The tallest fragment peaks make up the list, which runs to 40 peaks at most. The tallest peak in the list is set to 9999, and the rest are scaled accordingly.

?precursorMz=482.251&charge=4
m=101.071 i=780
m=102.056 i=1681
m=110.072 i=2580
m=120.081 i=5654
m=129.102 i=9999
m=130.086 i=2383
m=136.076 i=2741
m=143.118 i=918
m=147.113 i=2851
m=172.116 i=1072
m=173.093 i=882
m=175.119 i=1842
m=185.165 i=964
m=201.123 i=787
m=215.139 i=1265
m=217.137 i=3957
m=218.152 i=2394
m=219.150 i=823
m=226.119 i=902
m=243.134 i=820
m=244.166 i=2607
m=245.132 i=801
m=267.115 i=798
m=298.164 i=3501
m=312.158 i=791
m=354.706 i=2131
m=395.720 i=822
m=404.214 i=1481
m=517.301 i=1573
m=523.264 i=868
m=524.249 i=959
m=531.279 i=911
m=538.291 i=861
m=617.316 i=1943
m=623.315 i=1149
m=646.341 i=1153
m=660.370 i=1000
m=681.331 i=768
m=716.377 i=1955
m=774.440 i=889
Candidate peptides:
1. HKEEVLETADKELGEAK (confidence 99%)
Modifications: none | Bonds covered: 9 of 16 | From protein: Centrosomal protein of 135 kDa (CEP135, Q66GS9) | Position in protein: 332-348 | Order not fixed by the main ion series: H1-E4, L6-E7, T8-D10, G14-E15
Fragment annotation:
ion	m/z
E immonium	102.056
H immonium	110.072
y1-H2O	129.102
y1-NH3	130.086
y1	147.113
y2-NH3	201.123
y2	218.152
b5++	312.158
y4	404.214
y5	517.301
b4	524.249
y10++	531.279
b5	623.315
y6	646.341
y7	774.440

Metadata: Material from Homo sapiens was analysed. Experimental condition: material: purified centrosomes; extract: centrosome fraction; method: nanoLC-MS/MS, Q Exactive. Cleaved with trypsin. The method of fragmentation was HCD.